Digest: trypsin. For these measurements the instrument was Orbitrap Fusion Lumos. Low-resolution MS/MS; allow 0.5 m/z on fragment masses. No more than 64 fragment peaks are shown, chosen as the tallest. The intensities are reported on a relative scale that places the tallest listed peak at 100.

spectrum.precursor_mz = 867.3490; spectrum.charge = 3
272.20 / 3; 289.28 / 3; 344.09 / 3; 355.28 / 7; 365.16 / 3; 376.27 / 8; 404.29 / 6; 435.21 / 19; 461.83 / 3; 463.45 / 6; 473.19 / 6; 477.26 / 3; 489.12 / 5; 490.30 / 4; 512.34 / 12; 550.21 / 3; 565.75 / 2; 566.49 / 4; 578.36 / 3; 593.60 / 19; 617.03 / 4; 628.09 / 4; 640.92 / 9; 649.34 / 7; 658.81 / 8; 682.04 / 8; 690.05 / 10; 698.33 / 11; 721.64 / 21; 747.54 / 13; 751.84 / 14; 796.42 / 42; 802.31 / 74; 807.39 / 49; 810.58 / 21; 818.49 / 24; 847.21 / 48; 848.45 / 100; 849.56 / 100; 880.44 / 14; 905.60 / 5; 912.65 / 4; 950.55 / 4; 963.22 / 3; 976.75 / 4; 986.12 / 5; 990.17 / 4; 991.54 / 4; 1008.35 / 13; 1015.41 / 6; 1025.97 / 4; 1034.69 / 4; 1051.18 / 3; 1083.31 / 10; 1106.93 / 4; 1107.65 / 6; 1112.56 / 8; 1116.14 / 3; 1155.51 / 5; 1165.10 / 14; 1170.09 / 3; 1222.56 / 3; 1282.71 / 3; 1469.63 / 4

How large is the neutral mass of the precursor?
Subtract 1.00728 from the m/z and multiply the result by 3: 2599.025 Da.

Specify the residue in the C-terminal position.
Arginine, R.

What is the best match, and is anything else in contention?
1) (+229.16)-RGS(+79.97)S(+79.97)QPESC(+57.02)DVQSNEDYPR: probable
2) (+229.16)-RGS(+79.97)SQPES(+79.97)C(+57.02)DVQSNEDYPR: outside chance
The site of the modification is ambiguous.

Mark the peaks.
  272.20 y2
  404.29 b5-98^2+
  435.21 y3
  512.34 b3-98
  550.21 y4
  640.92 b9-98^2+
  690.05 b9^2+
  698.33 b10-98^2+
  747.54 b10^2+
  796.42 b11^2+
  807.39 b5-98
  848.45 y14^2+
  880.44 y7
  976.75 b15-98^2+
  1008.35 y8
  1025.97 b15^2+
  1034.69 b16-98^2+
  1083.31 b16^2+
  1116.14 b17-98^2+
  1165.10 b17^2+
  1222.56 y10
  1469.63 y12